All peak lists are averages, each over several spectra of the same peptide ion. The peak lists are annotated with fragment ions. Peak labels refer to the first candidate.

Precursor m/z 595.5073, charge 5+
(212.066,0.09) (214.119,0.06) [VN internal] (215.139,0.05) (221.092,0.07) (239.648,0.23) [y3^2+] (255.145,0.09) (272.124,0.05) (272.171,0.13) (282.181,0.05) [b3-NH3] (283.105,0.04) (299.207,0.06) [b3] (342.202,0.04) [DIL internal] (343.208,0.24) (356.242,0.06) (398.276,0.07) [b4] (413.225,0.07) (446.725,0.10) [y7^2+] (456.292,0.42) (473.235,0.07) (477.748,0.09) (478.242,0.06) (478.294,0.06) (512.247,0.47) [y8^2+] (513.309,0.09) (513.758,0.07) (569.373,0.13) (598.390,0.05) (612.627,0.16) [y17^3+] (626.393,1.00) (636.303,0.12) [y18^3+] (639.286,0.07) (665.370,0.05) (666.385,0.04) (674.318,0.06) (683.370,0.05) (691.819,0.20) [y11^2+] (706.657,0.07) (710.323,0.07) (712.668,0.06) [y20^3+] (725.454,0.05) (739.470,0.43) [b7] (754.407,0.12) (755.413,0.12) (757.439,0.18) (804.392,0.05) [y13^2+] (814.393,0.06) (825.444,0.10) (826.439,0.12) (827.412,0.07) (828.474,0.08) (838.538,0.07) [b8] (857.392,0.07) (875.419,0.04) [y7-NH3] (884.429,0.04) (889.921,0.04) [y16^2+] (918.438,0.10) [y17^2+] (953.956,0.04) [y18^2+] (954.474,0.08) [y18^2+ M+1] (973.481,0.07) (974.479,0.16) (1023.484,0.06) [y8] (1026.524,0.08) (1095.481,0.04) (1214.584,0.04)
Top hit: LGKVDILVNN[Deamidated]AGGGGPKPFDMPMADFRR (low, 60%); LGKVDILVN[Deamidated]NAGGGGPKPFDMPMADFRR (low, 40%)
Positional isomers that this scan does not fully resolve.
Organism: Escherichia coli

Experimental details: Source species: Escherichia coli. The experiment used HCD for fragmentation.